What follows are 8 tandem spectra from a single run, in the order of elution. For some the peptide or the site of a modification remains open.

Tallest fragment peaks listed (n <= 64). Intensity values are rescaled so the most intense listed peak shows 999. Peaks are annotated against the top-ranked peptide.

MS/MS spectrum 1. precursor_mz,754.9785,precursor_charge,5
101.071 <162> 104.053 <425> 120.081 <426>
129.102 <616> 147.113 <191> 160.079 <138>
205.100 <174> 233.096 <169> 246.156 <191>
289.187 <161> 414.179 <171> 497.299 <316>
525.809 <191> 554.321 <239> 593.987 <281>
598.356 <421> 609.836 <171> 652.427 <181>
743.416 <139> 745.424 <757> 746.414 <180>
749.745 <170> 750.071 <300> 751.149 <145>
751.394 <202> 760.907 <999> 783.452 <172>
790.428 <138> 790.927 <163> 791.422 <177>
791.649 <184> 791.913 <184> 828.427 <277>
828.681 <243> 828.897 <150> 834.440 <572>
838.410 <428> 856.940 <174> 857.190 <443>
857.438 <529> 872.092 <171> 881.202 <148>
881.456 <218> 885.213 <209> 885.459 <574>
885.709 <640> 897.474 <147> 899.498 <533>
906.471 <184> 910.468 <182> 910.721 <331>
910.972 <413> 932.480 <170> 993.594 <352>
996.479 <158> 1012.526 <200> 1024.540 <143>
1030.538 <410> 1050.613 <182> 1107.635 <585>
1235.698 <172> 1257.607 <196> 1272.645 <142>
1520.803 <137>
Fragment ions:
y1 +K	147.113
y6	751.394
y22^3	838.410
y23^3 +T	872.092
y1-H2O	129.102
Q immonium	101.071
M immonium	104.053
F immonium	120.081
Candidate: AAGSLSIDMVVLTPDCYSPKHGAGYKNMLQSEFIK (tentative, 60%); alternatively other (tentative, 40%)
Likely co-fragmented peptide: KLDAAVFPGMQGGPLMHIIAAK, charge 3, m/z 755.75; its peaks: y3 289.187, b6 598.356, b7 745.424, y7 783.452, b9 899.498, y9 993.594, b10 1030.538, y10 1050.613, y11 1107.635, y12 1235.698, b13 1272.645, y15 1520.803

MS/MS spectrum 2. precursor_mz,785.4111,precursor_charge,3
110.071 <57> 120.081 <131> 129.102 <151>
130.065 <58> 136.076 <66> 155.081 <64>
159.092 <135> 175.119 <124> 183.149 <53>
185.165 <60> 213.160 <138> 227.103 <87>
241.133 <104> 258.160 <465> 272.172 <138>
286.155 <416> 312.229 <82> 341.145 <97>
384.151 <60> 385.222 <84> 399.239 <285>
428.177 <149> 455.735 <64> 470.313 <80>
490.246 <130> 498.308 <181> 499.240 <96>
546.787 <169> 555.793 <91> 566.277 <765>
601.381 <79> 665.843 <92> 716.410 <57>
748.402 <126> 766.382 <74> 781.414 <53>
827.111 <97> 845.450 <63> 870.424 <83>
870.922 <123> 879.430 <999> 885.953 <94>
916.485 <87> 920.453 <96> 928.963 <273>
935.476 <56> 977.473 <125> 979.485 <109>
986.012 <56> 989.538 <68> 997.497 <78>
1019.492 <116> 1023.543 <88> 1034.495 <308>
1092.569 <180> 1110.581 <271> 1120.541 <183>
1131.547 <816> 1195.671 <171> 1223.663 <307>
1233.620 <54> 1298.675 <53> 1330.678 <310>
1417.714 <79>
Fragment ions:
y1 +R	175.119
y5	601.381
y6 +D	716.410
y7 +E	845.450
y8 +A	916.485
y9 +C	1019.492
y10 +T	1120.541
y11 +I	1233.620
y12 +P	1330.678
y12^2	665.843
y13 +S	1417.714
y14^2 +N	766.382
y16^2 +PE	879.430
y17^2 +V	928.963
b2 +WV	286.155
b3 +L	399.239
b4 +V	498.308
y16-H2O^2	870.424
y16-NH3^2	870.922
y17-NH3^2	920.453
a2	258.160
a4	470.313
int(VL-CO)	185.165
int(VL)	213.160
int(PE)	227.103
int(VLV)	312.229
int(PEN)	341.145
int(PENS)	428.177
W immonium	159.092
Candidate: WVLVVPENSPITCAEDLQGKR (firm, 99%)

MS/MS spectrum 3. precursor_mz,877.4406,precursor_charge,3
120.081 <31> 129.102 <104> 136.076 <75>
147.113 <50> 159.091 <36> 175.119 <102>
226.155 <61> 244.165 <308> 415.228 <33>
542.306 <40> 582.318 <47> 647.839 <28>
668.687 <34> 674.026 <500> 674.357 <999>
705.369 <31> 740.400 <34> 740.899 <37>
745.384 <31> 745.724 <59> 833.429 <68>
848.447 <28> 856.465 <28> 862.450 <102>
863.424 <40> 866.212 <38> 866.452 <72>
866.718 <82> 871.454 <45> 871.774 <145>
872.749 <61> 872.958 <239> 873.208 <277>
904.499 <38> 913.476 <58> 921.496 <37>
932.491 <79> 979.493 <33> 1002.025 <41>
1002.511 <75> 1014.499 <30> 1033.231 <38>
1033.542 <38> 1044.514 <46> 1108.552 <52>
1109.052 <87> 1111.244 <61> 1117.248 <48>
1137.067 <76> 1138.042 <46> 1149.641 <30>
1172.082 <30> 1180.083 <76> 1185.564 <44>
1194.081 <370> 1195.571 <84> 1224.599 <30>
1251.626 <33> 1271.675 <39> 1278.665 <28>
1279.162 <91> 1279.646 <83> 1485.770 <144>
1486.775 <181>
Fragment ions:
y1 +K	147.113
y2 +P	244.165
y4 +GN	415.228
y21^2	1251.626
b7	848.447
b10^2 +LMA	582.318
b11^2 +M	647.839
b15^2	913.476
b17^2 +MM	1044.514
b18^2 +Q	1108.552
b19^2 +G	1137.067
b20^2 +N	1194.081
y1-H2O	129.102
y2-H2O	226.155
b20-NH3^2	1185.564
precursor-H2O^3	871.454
precursor-NH3^3	871.774
F immonium	120.081
b18^2 M+1	1109.052
Candidate: KTFRESVLMAMIFRDMMQGNPK (good, 90%)
Likely co-fragmented peptide: RVGGATYQVPLEVDPARSESLAMRWIVNYAR, charge 4, m/z 876.96; its peaks: y1 175.119, b6 542.306, b7 705.369, b8 833.429, y7 921.496, b9 932.491, b12 1271.675, b14 1485.770

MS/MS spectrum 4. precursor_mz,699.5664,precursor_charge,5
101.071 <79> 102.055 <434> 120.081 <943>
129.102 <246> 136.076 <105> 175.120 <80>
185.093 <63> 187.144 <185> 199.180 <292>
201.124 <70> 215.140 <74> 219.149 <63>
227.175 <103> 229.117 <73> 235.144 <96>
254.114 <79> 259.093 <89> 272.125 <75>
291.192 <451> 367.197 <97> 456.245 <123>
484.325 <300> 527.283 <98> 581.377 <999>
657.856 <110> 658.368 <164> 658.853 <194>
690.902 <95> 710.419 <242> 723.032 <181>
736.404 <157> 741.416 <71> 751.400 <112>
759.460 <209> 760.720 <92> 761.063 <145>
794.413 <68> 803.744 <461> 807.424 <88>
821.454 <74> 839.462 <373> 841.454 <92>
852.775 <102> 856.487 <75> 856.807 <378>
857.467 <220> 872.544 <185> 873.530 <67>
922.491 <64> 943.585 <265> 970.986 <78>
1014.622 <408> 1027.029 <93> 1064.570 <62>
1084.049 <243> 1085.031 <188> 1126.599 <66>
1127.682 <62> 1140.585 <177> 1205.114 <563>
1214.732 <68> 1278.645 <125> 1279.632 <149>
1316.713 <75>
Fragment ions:
y1 +R	175.120
y4 +PVL	484.325
y5 +P	581.377
y5^2	291.192
y6 +E	710.419
y7 +E	839.462
b16^2	1027.029
b18^2 +GG	1084.049
b18^3	723.032
b19^2 +L	1140.585
b19^3	760.720
b20^2 +E	1205.114
b20^3	803.744
b21^2 +F	1278.645
b21^3	852.775
y7-H2O	821.454
a2	235.144
int(LI-CO)	199.180
int(DL-CO)	201.124
int(LI)	227.175
int(DL)	229.117
int(EE)	259.093
E immonium	102.055
F immonium	120.081
Y immonium	136.076
Candidate: YVADRMKWLYDNRDLIGGLEFVEEPPVLR (good, 90%)

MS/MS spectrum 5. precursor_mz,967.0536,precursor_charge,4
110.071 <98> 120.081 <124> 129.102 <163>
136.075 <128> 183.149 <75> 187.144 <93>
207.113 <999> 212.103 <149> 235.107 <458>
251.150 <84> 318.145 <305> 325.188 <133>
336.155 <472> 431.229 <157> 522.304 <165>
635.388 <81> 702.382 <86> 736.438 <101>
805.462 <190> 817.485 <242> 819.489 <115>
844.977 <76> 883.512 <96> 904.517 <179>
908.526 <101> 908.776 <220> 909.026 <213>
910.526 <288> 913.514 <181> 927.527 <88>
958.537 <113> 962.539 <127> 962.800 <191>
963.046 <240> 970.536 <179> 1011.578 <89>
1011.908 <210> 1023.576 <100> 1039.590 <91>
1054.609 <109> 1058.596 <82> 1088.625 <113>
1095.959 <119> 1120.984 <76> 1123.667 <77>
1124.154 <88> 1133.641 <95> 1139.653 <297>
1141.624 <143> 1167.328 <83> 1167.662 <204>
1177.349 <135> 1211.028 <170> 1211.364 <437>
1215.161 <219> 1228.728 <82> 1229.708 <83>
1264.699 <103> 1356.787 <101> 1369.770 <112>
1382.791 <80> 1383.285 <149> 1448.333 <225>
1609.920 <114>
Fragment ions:
y14^2	817.485
y15^2 +W	910.526
y19^2	1123.667
y21^2 +PI	1228.728
y21^3	819.489
y24^3 +PAS	904.517
y26^2 +PS	1448.333
y27^3 +H	1011.578
y31^3	1139.653
y32^3 +I	1177.349
y33^3 +T	1211.028
y33^4	908.526
b2 +SF	235.107
b3 +T	336.155
b9	970.536
b20^2	1023.576
b3-H2O	318.145
b4-H2O	431.229
b7-H2O	702.382
a2	207.113
precursor-H2O^4	962.539
precursor-NH3^4	962.800
int(LH)	251.150
H immonium	110.071
F immonium	120.081
y33^4 M+1	908.776
y33^4 M+2	909.026
precursor-NH3^4 M+1	963.046
y27^3 M+1	1011.908
y33^3 M+1	1211.364
Candidate: SFTIGTLLHPSPASPIANKLWPERPIQQLKELGIL (good, 90%)

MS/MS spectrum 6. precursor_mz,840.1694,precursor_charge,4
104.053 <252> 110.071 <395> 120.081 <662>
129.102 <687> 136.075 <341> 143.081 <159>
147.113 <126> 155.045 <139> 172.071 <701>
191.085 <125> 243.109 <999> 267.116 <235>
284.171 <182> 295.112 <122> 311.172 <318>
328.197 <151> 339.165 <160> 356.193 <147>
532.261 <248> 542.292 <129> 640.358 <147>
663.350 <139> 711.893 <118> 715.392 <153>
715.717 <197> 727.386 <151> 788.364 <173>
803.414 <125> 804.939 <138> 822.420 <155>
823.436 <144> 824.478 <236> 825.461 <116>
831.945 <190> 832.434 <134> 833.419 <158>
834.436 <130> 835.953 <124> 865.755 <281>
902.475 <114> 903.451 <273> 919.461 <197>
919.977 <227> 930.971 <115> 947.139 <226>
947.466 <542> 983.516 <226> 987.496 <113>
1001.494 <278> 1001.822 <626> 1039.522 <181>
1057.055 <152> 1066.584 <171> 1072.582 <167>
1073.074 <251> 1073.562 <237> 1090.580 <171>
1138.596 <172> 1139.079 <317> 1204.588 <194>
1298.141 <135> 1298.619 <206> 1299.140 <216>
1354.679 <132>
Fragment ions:
y1 +K	147.113
y2 +H	284.171
y5 +GLW	640.358
y7 +AL	824.478
y12^2	711.893
y14^2 +AD	804.939
y17^2 +GDG	919.461
y18^2 +K	983.516
y19^2 +F	1057.055
y20^2 +Y	1138.596
y23^2 +GMM	1298.141
y23^3	865.755
y24^2 +L	1354.679
y24^3	903.451
y25^3 +M	947.139
y26^3 +Y	1001.494
b2 +GN	172.071
b3 +A	243.109
b4 +L	356.193
y1-H2O	129.102
b2-NH3	155.045
b4-NH3	339.165
a4	328.197
int(YM-CO)	267.116
int(YM)	295.112
M immonium	104.053
H immonium	110.071
F immonium	120.081
Y immonium	136.075
y25^3 M+1	947.466
y26^3 M+1	1001.822
Candidate: GNALYMLGMMYFKGDGADQDLNKALGLWHK (good, 90%)

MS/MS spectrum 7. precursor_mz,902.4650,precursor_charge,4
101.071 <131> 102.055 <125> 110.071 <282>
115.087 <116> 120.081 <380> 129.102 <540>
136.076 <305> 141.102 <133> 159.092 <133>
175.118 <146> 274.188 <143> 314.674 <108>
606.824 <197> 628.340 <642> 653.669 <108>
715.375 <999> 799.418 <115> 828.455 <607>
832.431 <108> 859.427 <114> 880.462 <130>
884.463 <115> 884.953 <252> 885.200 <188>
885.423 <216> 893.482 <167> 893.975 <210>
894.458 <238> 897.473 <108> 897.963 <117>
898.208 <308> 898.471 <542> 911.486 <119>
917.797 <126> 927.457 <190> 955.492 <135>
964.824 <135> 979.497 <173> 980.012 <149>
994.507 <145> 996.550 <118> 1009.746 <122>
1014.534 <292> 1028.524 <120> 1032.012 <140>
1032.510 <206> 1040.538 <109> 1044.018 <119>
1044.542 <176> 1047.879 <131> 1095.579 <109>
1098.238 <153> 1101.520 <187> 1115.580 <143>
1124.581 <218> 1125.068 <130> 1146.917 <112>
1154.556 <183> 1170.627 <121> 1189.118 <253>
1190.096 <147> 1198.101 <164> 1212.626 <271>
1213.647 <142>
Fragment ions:
y1 +R	175.118
y2 +V	274.188
y5 +PEQ	628.340
y5^2	314.674
y6 +S	715.375
y7 +L	828.455
y8 +W	1014.534
y9 +T	1115.580
y10 +P	1212.626
y10^2	606.824
y16^2	979.497
y17^2 +E	1044.018
y20^2 +LLI	1213.647
y29^3	1146.917
b18^2	1032.012
b20^2 +GK	1124.581
b21^2 +F	1198.101
b25^3	964.824
b16-H2O^2	884.953
b16-NH3^2	885.423
a2	141.102
precursor-H2O^4	897.963
precursor-NH3^4	898.208
Q immonium	101.071
E immonium	102.055
H immonium	110.071
F immonium	120.081
W immonium	159.092
b18^2 M+1	1032.510
Candidate: APFGSMERFTGLLIEHFEGKFPTWLSPEQVR (good, 90%)

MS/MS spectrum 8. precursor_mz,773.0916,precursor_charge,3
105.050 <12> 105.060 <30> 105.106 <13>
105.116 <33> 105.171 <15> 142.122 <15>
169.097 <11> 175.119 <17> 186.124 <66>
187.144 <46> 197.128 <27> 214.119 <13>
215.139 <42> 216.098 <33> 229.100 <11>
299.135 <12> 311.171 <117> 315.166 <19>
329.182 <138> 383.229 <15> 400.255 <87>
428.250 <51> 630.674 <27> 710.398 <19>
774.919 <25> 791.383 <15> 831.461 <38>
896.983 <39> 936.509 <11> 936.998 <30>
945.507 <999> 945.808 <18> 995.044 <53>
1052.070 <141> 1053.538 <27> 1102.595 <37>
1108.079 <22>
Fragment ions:
y15^2	945.507
y17^2 +VN	1052.070
b2 +IT	215.139
b4 +VN	428.250
y2-H2O	186.124
y15-H2O^2	936.509
y15-NH3^2	936.998
b2-H2O	197.128
a2	187.144
a4	400.255
int(VN)	214.119
int(TVN)	315.166
Candidate: ITVNNERFLKRMLTWPNGK (speculative, 35%); alternatively ITNVNERFLKRMLTWPNGK (speculative, 25%); alternatively other (tentative, 40%)

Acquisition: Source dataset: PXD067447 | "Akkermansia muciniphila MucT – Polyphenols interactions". Sample source (organism): Akkermansia muciniphila ATCC BAA-835. Recorded for this sample: strain: MucT (ATCC BAA-835); material: cells; medium: basal medium; treatment: vehicle control; time: 21 h. The digesting enzyme was trypsin. Acquired on Orbitrap Exploris 480 with HCD.